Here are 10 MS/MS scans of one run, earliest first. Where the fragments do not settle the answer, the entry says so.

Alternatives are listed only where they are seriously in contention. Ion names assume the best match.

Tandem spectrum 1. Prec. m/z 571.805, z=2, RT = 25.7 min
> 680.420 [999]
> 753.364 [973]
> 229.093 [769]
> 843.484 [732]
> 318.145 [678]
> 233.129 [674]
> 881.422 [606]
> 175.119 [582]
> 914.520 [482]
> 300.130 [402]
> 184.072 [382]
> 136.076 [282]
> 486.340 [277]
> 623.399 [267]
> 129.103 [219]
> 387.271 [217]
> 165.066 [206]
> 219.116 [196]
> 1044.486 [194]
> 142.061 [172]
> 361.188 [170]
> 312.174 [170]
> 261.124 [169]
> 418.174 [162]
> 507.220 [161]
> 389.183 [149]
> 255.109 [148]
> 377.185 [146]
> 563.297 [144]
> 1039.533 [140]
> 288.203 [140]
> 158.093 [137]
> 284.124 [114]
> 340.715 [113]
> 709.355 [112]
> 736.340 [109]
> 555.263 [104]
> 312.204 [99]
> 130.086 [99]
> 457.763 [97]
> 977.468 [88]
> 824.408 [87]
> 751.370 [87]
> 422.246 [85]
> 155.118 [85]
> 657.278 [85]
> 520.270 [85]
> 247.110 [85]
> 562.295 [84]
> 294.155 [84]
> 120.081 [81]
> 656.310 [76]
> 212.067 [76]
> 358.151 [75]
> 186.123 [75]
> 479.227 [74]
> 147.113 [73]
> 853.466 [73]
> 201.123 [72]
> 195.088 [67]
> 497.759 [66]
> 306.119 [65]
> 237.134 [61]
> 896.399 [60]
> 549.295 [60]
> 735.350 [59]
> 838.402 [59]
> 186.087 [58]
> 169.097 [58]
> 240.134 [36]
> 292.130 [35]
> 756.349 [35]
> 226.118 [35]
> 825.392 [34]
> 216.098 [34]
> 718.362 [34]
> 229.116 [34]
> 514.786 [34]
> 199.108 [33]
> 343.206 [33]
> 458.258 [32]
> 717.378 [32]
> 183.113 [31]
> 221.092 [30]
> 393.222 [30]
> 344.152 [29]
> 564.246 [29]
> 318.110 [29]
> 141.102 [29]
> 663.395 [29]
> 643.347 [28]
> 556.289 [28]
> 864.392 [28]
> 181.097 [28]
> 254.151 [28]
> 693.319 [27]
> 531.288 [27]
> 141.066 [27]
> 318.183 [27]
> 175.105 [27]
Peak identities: 136.076 Imm-Y, 158.093 y1-17, 175.119 y1, 186.087 internal-NA, 195.088 internal-GH, 212.067 b2-17, 221.092 internal-YG, 229.093 b2, 237.134 internal-HV, 288.203 y2, 292.130 internal-AYG, 294.155 internal-GHV, 300.130 b3, 312.204 y5^2, 340.715 y6^2, 358.151 internal-YGH, 387.271 y3, 393.222 internal-GHVV, 422.246 y7^2, 457.763 y8^2, 486.340 y4, 514.786 y9^2, 563.297 precursor-17^2, 623.399 y5, 657.278 b6, 663.395 y6-17, 680.420 y6, 756.349 b7, 843.484 y7, 914.520 y8
Peptide candidates:
1) (+57.02)-GNAYGHVVLR: 0.85
Matched intensity: 43%
Residues whose order the peaks leave open: none

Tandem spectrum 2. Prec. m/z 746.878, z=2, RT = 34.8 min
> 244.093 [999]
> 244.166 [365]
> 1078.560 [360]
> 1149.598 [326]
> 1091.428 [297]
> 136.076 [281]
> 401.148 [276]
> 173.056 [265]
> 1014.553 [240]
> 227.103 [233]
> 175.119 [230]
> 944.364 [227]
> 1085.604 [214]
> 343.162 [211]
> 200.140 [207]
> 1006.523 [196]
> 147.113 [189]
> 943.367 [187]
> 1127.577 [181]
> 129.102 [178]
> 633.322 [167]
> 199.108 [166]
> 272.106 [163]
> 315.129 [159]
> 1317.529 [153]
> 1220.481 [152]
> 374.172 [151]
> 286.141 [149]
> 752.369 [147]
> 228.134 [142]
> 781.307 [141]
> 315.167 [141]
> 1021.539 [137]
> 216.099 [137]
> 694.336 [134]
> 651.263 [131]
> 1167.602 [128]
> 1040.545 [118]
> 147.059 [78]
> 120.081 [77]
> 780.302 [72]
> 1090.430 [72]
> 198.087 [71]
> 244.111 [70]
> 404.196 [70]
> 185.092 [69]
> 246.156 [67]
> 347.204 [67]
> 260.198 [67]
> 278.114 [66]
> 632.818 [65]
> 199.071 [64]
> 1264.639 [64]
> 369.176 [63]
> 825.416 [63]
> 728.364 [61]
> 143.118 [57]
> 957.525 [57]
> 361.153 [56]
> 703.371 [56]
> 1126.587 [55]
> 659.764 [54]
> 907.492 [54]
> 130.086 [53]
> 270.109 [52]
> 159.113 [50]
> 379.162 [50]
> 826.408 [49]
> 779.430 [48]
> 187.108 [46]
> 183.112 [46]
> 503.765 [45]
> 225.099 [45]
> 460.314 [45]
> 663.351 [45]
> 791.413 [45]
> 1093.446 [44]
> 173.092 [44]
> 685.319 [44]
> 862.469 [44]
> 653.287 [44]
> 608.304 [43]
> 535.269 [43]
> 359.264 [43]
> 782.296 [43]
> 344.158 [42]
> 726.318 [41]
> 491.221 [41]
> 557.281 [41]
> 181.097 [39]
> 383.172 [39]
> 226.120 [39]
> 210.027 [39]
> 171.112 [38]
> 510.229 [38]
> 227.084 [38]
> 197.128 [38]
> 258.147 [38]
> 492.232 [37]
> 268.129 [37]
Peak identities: 129.102 y1-18, 130.086 y1-17, 147.113 y1, 173.056 b2, 216.099 a3, 228.134 internal-GAV, 244.093 b3, 260.198 y2, 315.167 a4, 343.162 b4, 359.264 y3, 460.314 y4, 510.229 b7-18, 779.430 y7, 907.492 y9, 1014.553 y12-64, 1021.539 y11, 1078.560 y12, 1149.598 y13
Peptide candidates:
1) DGAVAGGGGATAM(+15.99)TVLK selected as M+1: 0.99
Matched intensity: 32%
Residues whose order the peaks leave open: D1-G2, G9-A10, T11-M13

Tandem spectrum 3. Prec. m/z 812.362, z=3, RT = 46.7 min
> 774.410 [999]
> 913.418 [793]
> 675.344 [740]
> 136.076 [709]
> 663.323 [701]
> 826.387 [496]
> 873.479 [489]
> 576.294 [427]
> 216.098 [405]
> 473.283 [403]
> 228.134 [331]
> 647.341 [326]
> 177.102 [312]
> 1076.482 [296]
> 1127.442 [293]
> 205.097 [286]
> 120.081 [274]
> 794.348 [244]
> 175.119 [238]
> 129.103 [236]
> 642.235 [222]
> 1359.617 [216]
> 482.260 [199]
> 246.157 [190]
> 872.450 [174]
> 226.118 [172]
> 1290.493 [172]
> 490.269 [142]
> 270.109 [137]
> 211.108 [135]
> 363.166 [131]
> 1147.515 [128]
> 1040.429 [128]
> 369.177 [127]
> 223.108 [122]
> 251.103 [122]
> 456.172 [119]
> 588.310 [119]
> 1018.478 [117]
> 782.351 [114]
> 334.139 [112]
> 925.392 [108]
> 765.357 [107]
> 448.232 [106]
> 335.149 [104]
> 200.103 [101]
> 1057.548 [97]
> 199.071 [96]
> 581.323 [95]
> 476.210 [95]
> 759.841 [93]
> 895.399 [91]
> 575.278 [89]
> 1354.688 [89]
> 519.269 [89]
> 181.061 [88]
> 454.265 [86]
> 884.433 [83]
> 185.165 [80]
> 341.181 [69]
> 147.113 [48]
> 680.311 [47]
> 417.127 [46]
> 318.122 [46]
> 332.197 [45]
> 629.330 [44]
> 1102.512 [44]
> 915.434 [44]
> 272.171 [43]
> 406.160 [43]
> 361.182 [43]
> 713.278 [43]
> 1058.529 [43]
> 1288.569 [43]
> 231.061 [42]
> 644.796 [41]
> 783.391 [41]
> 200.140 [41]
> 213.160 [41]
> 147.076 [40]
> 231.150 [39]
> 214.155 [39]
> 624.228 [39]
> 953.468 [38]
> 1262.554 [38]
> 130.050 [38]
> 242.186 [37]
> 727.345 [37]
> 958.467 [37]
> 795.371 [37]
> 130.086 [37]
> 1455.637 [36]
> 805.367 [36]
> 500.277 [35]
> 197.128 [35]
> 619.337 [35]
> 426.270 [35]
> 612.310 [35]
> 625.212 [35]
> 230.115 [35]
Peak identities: 120.081 Imm-F, 136.076 Imm-Y, 175.119 y1, 216.098 internal-SGA, 242.186 b2, 318.122 y2-17, 335.149 y2, 406.160 internal-EEF, 417.127 internal-N(+0.98)DAD, 448.232 y3, 456.172 internal-PQN(+0.98)D, 482.260 b4-18, 500.277 b4, 519.269 y4, 576.294 y5, 629.330 b5-18, 642.235 internal-PQN(+0.98)DAD, 644.796 b11^2, 647.341 b5, 663.323 y6, 680.311 b12^2, 805.367 b14^2, 826.387 y7, 872.450 b7, 895.399 y8-18, 913.418 y8, 1076.482 y9, 1102.512 b9, 1147.515 y10, 1262.554 y11, 1288.569 b11, 1359.617 b12
Peptide candidates:
1) KLEEFPQN(+0.98)DADAYSYSGALC(+57.02)R: 0.95
Matched intensity: 43%
Residues whose order the peaks leave open: K1-L2, P6-Q7, N8-D9

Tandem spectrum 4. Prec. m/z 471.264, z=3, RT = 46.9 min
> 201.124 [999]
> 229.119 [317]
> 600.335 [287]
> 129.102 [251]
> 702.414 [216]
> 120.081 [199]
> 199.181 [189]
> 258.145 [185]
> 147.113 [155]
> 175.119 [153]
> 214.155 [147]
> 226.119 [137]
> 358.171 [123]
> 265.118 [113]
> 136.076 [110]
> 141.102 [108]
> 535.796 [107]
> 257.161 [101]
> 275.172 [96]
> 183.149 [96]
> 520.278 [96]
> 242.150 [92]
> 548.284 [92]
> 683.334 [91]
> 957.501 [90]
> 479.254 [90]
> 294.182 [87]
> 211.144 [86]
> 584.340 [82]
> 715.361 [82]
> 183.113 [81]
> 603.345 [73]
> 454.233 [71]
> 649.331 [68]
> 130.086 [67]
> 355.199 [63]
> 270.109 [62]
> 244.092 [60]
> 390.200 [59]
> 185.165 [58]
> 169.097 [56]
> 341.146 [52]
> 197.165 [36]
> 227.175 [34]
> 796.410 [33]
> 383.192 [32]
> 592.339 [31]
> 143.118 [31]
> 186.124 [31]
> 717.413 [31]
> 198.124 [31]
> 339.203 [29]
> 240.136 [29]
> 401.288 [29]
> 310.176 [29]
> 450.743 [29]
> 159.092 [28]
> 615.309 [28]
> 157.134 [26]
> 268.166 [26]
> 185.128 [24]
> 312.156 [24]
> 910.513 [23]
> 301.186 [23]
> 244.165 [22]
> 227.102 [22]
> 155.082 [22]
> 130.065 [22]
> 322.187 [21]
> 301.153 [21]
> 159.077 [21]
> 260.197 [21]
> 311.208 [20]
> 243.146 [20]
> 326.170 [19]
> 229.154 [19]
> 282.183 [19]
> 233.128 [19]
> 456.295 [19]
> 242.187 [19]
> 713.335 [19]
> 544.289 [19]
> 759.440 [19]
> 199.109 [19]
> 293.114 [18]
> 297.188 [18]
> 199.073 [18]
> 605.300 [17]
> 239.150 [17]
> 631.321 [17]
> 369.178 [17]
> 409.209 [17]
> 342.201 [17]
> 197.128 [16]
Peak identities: 129.102 y1-18, 130.086 y1-17, 147.113 y1, 201.124 a2, 229.119 b2, 257.161 y2-18, 258.145 y2-17, 275.172 y2, 326.170 internal-DPI, 342.201 b3, 358.171 internal-GK(+57.02)D, 390.200 y3, 450.743 y7^2, 454.233 internal-PIDQ, 479.254 y8^2, 535.796 y9^2, 592.339 y10^2, 600.335 y5, 715.361 y6, 957.501 y8
Peptide candidates:
1) DLLLGK(+57.02)DPIDQK: 0.35
2) DLLLGK(+57.02)DPLDQK: 0.35

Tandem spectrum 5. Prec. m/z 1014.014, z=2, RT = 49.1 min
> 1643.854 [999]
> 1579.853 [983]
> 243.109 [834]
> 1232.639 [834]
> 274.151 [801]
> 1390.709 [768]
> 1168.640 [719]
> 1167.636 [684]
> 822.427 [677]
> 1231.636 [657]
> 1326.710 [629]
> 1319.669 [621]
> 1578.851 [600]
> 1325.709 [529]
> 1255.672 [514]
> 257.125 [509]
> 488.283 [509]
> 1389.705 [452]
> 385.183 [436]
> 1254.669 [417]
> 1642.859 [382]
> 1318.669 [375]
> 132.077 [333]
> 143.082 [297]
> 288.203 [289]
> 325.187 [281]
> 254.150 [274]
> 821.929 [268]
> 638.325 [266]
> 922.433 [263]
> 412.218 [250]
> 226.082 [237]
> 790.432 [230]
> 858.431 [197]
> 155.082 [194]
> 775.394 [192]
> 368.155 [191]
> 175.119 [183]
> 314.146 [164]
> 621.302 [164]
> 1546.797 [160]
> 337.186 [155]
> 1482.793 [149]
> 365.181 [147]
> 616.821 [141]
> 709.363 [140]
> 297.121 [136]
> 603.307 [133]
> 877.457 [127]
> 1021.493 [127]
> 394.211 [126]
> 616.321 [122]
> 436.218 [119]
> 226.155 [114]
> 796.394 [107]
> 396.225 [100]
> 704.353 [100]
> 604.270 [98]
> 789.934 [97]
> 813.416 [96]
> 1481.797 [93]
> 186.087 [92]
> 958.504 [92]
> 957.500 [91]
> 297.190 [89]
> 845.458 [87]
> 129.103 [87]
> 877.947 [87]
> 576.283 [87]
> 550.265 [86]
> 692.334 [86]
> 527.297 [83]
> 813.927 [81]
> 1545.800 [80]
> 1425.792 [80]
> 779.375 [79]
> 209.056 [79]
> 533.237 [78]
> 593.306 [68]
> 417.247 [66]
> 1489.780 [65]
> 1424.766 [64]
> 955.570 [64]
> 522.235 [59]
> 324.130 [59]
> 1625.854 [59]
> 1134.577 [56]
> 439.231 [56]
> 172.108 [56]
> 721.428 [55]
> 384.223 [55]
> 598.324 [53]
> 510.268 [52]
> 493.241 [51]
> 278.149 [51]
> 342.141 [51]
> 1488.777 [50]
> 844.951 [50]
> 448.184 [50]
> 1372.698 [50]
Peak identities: no assignments
Peptide candidates: unknown

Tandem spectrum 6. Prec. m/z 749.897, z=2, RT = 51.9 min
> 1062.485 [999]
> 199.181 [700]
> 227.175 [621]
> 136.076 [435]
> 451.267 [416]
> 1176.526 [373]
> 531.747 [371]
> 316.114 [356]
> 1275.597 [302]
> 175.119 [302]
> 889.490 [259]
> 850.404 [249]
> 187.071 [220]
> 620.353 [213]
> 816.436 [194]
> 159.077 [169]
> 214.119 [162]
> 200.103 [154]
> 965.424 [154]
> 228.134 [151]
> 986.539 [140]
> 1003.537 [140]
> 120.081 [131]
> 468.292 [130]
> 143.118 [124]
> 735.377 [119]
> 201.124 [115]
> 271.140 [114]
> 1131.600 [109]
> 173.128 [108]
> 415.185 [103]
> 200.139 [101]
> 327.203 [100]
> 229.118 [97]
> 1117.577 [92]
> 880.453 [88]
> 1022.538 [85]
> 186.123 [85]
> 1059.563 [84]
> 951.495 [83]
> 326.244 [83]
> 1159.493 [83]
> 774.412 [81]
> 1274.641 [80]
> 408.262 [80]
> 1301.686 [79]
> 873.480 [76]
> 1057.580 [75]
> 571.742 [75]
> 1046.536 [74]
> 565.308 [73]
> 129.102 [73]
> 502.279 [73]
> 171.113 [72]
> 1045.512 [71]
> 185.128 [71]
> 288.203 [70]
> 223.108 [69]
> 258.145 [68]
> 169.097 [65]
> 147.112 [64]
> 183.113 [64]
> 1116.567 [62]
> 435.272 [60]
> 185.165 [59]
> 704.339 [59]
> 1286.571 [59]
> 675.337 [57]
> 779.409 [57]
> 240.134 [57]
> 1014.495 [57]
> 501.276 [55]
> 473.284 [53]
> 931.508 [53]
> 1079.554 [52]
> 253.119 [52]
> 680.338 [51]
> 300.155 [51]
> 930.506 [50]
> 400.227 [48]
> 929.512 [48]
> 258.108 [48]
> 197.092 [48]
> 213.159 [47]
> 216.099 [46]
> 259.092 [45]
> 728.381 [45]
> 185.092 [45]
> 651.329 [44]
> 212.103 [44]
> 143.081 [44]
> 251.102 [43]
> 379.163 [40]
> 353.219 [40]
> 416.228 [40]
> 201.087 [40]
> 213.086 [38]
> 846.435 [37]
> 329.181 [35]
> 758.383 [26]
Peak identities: 175.119 y1, 200.103 b2, 271.140 b3, 400.227 y3, 501.276 y4, 816.436 y7, 929.512 y8
Peptide candidates:
1) AQALADLLSDTPQR: 0.45

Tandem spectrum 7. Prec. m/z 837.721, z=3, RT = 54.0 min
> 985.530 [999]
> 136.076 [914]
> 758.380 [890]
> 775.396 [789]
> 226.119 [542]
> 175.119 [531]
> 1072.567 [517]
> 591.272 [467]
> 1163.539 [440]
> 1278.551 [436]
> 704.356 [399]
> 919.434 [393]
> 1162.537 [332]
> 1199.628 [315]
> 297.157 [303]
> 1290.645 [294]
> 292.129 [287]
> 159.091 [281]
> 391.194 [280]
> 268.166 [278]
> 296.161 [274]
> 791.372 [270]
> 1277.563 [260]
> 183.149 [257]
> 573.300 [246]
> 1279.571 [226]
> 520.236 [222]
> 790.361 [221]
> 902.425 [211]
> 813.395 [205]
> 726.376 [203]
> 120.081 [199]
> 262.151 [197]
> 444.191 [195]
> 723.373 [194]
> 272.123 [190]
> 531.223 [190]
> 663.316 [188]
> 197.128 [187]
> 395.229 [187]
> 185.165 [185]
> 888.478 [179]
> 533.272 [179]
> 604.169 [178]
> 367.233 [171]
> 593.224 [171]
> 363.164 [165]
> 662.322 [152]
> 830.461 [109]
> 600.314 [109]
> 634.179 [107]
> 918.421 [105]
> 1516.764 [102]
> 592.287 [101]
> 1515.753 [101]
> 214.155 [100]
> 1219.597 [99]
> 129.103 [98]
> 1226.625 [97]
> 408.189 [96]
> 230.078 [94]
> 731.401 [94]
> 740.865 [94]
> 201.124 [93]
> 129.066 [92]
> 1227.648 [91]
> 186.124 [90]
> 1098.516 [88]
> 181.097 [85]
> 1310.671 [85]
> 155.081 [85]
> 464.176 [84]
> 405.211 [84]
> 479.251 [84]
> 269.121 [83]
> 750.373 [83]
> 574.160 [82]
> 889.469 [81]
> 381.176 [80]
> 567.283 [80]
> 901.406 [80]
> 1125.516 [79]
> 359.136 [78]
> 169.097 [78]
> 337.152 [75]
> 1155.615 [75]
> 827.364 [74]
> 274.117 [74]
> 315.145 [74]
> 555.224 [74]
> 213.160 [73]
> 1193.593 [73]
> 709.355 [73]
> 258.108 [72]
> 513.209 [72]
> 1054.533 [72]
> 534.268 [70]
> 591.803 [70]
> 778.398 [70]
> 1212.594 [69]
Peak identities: 136.076 Imm-Y, 159.091 Imm-W, 175.119 y1, 297.157 internal-PQA, 391.194 y3, 444.191 internal-PQAM(+15.99), 464.176 b4, 520.236 y4, 531.223 internal-QESW, 591.272 y5, 593.224 b5, 704.356 y6, 726.376 y14-64^2, 758.380 y14^2, 775.396 y7, 813.395 y15-18^2, 888.478 y8, 985.530 y9, 1072.567 y10, 1219.597 y11, 1290.645 y12, 1515.753 y14, 1516.764 y14 13C
Peptide candidates:
1) GDYQESWQPQAM(+15.99)SPIALAESER selected as M+2: 0.90
Matched intensity: 42%
Residues whose order the peaks leave open: G1-Q4, S6-Q8, P9-Q10, S20-E21

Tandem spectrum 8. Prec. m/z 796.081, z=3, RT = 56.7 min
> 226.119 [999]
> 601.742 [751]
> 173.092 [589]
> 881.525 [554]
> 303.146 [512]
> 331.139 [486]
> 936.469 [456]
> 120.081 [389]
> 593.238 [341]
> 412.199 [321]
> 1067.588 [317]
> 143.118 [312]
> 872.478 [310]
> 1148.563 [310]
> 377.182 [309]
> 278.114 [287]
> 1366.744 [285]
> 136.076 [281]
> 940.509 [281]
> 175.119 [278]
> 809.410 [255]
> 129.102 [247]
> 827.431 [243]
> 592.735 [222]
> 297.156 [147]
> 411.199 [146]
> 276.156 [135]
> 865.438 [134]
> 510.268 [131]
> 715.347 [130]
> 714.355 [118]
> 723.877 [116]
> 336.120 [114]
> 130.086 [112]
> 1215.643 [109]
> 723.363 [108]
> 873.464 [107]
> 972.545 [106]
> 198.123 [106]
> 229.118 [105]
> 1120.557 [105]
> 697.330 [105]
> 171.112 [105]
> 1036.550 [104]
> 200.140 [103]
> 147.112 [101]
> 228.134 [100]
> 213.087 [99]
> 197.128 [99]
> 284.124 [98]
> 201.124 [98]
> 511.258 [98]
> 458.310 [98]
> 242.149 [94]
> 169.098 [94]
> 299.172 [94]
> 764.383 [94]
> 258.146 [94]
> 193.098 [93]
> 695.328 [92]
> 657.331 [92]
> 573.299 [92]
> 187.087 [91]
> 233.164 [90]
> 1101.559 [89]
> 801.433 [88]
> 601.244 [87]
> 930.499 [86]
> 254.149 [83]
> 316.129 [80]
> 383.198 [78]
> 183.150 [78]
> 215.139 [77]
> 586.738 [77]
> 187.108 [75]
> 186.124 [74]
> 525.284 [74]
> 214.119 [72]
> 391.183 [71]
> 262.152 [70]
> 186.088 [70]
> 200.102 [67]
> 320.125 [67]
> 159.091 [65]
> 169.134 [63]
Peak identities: 129.102 y1-18, 130.086 y1-17, 143.118 a2, 147.112 y1, 171.112 b2, 187.087 y3-18^2, 254.149 b3-18, 258.146 y2-18, 276.156 y2, 391.183 y3, 714.355 b8, 723.363 y13^2, 764.383 y6, 801.433 y7-64, 809.410 b9-18, 827.431 b9, 865.438 y7, 872.478 y8-64, 936.469 y8, 940.509 b10
Peptide candidates:
1) GLTGEQGAIIPQANVATLM(+15.99)LDEK selected as M+1: 0.90
Matched intensity: 23%
Residues whose order the peaks leave open: G1-L2, T3-A8, P11-V15, L18-L20

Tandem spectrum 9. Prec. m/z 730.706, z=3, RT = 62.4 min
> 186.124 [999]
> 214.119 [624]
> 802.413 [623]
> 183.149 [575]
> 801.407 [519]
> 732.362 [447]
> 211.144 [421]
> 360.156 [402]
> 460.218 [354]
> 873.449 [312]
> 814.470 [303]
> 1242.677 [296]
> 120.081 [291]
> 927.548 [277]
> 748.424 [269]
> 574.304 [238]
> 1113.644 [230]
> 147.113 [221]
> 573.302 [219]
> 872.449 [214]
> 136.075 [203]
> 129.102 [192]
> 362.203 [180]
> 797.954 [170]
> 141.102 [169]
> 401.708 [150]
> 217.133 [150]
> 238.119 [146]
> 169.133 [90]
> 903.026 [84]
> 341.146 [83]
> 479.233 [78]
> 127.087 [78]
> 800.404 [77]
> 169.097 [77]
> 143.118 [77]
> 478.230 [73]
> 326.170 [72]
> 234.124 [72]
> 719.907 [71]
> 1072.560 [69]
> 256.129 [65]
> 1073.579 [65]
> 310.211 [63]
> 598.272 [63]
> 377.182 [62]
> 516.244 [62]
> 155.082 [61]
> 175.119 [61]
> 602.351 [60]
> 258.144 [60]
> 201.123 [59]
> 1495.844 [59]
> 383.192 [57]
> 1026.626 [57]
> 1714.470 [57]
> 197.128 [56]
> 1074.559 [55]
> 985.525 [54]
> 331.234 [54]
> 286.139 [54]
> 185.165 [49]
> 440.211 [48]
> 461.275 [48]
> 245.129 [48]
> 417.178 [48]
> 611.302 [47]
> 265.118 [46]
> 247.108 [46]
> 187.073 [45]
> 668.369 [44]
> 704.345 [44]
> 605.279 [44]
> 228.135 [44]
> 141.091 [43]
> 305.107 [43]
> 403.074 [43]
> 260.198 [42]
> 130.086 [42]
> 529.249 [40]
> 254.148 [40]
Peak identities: 120.081 Imm-F, 129.102 y1-18, 130.086 y1-17, 136.075 Imm-Y, 147.113 y1, 186.124 a2, 214.119 b2, 238.119 internal-PAS-18, 256.129 internal-PAS, 258.144 y2-17, 341.146 internal-PNE, 360.156 internal-PFD, 362.203 y3, 377.182 b3, 440.211 internal-PNEV, 460.218 b4-18, 461.275 y4, 478.230 b4, 573.302 b5-18, 704.345 y6, 800.404 y15^2, 801.407 y7, 872.449 y8, 985.525 y9, 1072.560 y10
Peptide candidates:
1) (+57.02)-GVYTIPFDPASLAPNEVSQK: 0.75

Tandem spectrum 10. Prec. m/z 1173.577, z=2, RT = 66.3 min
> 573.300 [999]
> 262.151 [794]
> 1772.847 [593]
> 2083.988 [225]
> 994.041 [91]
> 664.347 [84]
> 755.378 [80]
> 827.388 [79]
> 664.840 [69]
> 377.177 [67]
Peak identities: no assignments
Peptide candidates: none found

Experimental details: The protein sample was treated with trypsin for digestion. Fragmentation by HCD; spectra measured on Q Exactive Plus.